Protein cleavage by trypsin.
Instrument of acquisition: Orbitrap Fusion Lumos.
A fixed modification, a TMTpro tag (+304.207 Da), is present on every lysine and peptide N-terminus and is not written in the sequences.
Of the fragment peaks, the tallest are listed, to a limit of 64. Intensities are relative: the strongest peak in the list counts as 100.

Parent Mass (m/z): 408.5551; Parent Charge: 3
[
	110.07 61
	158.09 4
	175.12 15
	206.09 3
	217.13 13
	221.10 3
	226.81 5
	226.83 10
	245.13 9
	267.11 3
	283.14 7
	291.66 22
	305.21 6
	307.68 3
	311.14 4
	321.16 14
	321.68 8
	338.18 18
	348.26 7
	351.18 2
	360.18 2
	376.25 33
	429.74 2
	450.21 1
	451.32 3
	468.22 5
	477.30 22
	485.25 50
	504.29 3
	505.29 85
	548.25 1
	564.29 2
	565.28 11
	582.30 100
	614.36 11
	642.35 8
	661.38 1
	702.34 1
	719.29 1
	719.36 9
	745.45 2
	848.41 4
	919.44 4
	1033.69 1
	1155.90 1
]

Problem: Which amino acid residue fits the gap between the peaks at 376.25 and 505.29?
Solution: Peak-to-peak difference 129.04; matches glutamate (E), residue mass 129.04.

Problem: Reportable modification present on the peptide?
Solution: No, none to report.

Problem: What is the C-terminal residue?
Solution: Arginine, i.e. R.

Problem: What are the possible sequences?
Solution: AEHPFYR
Est. probability: 99%
Alternatives: none

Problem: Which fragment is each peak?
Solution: 110.07: imm H, 158.09: y1-NH3, 175.12: y1, 217.13: internal PF-CO, 245.13: internal PF, 267.11: internal EH, 283.14: y4-NH3(2+), 291.66: y4(2+), 305.21: intact tag, 311.14: internal FY, 321.16: y2-NH3, 321.68: b3(2+), 338.18: y2, 348.26: a1, 360.18: y5(2+), 376.25: b1, 468.22: y3-NH3, 477.30: a2, 485.25: y3, 505.29: b2, 564.29: y4-H2O, 565.28: y4-NH3, 582.30: y4, 614.36: a3, 642.35: b3, 719.36: y5, 848.41: y6

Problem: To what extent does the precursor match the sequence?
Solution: Error in ppm: +1.2 (calculated m/z 408.5546).

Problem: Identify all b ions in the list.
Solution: b1, b2 and b3.

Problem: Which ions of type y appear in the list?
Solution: y1, y2, y3, y4, y5 and y6.

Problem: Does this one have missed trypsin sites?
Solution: Zero.